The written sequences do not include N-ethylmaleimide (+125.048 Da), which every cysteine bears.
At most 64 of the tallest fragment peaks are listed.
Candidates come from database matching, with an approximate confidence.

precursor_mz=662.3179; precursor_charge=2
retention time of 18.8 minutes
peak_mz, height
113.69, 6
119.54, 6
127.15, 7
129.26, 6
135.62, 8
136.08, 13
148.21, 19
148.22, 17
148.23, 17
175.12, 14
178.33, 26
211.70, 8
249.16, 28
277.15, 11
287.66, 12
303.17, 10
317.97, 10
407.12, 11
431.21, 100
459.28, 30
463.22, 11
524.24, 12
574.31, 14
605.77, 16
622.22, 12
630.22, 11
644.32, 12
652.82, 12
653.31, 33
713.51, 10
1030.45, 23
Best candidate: LYADATDDQRR (0.99)
Elemental formula: C54H86N18O21
Calculated mass: 1322.6215 Da
Explained intensity: 58%
Backbone bonds with an ion: 6 of 10
Residues whose order the peaks leave open: A3-D4, A5-D7, Q9-R10
What each peak is: 136.08: Y immonium | 175.12: y(1) | 249.16: a(2) | 277.15: b(2) | 431.21: y(7)^2 | 459.28: y(3) | 463.22: b(4) | 524.24: y(9)^2 | 574.31: y(4) | 605.77: y(10)^2 | 653.31: prec-18^2 | 1030.45: y(9)-17

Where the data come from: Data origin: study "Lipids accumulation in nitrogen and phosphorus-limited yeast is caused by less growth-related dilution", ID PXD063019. Species listed for the study: Yarrowia lipolytica and Rhodotorula toruloides. Conditions of this sample: strain: IFO0880; material: cells; method: label-free data-dependent acquisition, Orbitrap Fusion Lumos. Digestion was done with trypsin. How were the ions fragmented? By HCD.